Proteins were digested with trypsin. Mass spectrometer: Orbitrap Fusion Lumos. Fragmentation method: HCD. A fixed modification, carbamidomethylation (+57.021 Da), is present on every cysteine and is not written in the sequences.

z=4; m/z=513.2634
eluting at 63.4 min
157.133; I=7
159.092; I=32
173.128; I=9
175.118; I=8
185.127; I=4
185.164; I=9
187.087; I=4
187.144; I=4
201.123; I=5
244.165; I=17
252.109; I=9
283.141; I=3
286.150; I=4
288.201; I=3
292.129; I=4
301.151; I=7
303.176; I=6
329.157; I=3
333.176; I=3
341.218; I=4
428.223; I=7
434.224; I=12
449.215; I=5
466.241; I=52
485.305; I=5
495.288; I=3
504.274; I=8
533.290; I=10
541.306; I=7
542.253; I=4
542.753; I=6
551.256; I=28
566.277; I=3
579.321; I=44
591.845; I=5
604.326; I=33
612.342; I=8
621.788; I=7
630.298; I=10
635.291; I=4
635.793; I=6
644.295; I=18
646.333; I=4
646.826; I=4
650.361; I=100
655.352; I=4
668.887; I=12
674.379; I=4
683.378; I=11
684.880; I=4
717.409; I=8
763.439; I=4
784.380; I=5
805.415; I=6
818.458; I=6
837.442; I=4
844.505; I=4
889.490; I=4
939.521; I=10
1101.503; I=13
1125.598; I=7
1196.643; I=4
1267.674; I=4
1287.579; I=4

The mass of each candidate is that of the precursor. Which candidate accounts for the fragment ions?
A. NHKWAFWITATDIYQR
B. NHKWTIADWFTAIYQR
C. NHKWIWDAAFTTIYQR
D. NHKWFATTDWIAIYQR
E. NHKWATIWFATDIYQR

D. Matching the b and y ions to the spectrum gives 7 for A, 7 for B, 6 for C, 13 for D and 6 for E.

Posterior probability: 99%
Fragment assignments:
internal IA-CO: 157.133
imm W: 159.092
y1: 175.118
internal IA: 185.127
b2: 252.109
y2-NH3: 286.150
internal YQ: 292.129
y2: 303.176
y3-NH3: 449.215
y3: 466.241
b9-H2O 2+: 542.253
b9-NH3 2+: 542.753
b9 2+: 551.256
b4: 566.277
y4: 579.321
b10-H2O 2+: 635.291
b10-NH3 2+: 635.793
b10 2+: 644.295
y5: 650.361
y6: 763.439
b6: 784.380
b9: 1101.503
b10: 1287.579